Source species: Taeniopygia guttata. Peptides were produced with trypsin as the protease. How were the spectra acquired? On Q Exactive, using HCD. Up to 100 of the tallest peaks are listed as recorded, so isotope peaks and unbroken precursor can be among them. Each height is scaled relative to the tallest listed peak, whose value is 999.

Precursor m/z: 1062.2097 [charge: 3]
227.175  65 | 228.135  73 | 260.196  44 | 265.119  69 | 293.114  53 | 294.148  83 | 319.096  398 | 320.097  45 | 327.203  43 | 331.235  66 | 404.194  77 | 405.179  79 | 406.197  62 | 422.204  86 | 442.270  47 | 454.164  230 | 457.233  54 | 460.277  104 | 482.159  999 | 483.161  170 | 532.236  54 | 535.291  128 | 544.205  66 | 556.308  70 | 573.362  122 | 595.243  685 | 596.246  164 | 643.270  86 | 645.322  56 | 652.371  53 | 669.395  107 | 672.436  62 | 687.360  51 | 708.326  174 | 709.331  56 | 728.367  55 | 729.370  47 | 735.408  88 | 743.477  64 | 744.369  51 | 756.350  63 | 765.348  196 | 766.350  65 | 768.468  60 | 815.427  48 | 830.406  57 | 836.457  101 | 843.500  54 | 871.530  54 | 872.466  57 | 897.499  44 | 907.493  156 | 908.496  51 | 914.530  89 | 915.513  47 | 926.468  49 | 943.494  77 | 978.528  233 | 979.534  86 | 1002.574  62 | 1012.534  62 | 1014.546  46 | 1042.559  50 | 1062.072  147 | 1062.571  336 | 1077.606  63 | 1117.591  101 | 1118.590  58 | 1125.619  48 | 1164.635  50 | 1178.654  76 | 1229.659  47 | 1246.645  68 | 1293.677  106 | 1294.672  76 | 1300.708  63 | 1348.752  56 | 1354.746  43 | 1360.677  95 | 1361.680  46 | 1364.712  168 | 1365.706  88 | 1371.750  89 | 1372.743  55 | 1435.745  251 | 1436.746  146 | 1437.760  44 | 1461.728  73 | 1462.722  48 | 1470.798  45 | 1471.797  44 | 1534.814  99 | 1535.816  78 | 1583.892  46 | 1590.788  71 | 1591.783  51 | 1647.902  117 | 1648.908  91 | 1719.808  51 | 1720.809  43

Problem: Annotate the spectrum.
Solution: 573.362 y5 | 669.395 b7 | 460.277 y4 | 1117.591 y10 | 1360.677 y12 | 1461.728 y13 | 1590.788 y14 | 556.308 b6 | 1246.645 y11 | 331.235 y3 | 743.477 y7 | 672.436 y6 | 1002.574 y9 | 1012.534 b10 | 768.468 b8 | 1118.590 y10 13C | 871.530 y8 | 652.371 b7-NH3 | 1719.808 y15 | 1591.783 y14 13C | 1462.722 y13 13C | 1125.619 b11 | 442.270 y4-H2O | 1361.680 y12 13C | 897.499 b9 | 260.196 y2 | 1720.809 y15 13C | 327.203 b3

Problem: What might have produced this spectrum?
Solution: VNISAALVEDIINLEETNEDMQAVIEALK
Probability: 99%

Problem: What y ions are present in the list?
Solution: y2, y3, y4, y5, y6, y7, y8, y9, y10, y11, y12, y13, y14 and y15.